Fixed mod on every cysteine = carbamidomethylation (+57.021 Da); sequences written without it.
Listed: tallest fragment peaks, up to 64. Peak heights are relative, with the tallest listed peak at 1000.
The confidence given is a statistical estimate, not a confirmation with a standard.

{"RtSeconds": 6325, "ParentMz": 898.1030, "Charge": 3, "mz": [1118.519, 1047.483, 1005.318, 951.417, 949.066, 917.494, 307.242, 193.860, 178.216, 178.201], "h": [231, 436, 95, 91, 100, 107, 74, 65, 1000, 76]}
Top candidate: [Gln->pyro-Glu]-QFAK[GG]FVVDLSDQVAPTDIEEGMR (confidence 60%) or anything else (confidence 40%)
Ion assignments: y9 = 1047.48, y10 +A = 1118.52, b7 = 917.49

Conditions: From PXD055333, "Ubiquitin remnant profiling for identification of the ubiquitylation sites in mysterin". The biological source of the sample is Homo sapiens. Enzymatic digestion was performed using trypsin. The measurements used Orbitrap Fusion Lumos as the mass spectrometer and HCD for fragmentation.